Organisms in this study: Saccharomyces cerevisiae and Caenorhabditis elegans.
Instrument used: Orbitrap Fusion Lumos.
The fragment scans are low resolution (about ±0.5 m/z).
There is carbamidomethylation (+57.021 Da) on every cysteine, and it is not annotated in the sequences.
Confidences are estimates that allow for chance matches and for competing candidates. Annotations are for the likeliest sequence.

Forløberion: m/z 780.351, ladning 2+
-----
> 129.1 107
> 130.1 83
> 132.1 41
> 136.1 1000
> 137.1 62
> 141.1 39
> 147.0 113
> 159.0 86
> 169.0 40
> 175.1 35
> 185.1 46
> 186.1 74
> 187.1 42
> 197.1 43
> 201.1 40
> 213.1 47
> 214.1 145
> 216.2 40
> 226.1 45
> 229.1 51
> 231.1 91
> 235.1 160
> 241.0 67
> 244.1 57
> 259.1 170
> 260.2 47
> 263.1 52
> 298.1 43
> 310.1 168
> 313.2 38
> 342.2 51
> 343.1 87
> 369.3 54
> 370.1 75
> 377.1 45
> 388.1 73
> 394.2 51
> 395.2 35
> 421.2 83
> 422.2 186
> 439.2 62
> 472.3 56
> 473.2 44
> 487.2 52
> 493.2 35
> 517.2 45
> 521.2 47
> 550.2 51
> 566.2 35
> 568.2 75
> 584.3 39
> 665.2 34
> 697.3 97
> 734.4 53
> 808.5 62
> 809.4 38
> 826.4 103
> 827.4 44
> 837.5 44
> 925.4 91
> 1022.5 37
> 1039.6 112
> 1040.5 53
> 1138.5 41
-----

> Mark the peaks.
y(1) 147.0 | y(2) 310.1 | y(3) 439.2 | y(4) 568.2 | y(5) 697.3 | y(6) 826.4 | y(7) 925.4 | y(8) 1039.6 | y(9) 1138.5 | b(2) 259.1 | b(3) 422.2 | b(4) 521.2 | b(6) 734.4 | y(1)-18 129.1 | y(3)-18 421.2 | y(4)-18 550.2 | y(8)-17 1022.5 | b(2)-18 241.0 | a(2) 231.1 | a(3) 394.2 | a(4) 493.2 | Imm-Y 136.1 | y(6) 13C 827.4 | y(8) 13C 1040.5

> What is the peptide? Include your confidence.
[Ammonia-loss]-QFYVNVEEEEYK
Confidence: very strong

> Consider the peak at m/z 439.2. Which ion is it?
The signal at m/z 439.2 is annotated y(3): the last 3 residues (EYK), charge 1+.

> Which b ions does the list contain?
b2, b3, b4 and b6.

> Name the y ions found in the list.
y1, y2, y3, y4, y5, y6, y7, y8 and y9.

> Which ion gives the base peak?
m/z 136.1 corresponds to Imm-Y, i.e. the immonium ion of tyrosine.